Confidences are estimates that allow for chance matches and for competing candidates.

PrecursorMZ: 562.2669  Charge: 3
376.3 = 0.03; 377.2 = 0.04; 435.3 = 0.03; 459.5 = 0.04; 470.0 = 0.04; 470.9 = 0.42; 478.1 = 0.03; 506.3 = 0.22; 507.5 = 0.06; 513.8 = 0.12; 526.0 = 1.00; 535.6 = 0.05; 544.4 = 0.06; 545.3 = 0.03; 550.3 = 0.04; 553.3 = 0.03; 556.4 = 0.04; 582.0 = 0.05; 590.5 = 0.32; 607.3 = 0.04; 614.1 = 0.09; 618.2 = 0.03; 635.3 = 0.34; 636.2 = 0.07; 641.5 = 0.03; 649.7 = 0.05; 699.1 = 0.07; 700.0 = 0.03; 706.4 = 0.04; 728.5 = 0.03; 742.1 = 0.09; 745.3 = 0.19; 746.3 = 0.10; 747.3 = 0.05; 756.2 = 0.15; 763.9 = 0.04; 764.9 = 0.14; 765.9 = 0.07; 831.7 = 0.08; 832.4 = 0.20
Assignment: (+229.16)-FEEAPDYMYLR and a sodium ion in place of a proton (+21.982 Da), position not fixed by the fragments (high)
Observed mass: 1683.779 Da
Peaks accounted for: y5 (745.3), y8^2 (526.0), y9^2 (590.5), b1 (377.2), b2 (506.3), b3 (635.3), b4 (706.4), b6^2 (470.9), b10^2 (756.2), a3 (607.3), b3 iso1 (636.2), y5 iso1 (746.3)

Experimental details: Organisms in this study: Homo sapiens and Mus musculus. Recorded for this sample: material: sorted blood reticulocytes; method: TMT multiplexed, SPS-MS3 with FAIMS; fraction: BPRP fraction 01. Proteins were proteolysed with trypsin. Fragmentation = CID. The fragment scans are low resolution (about ±0.5 m/z).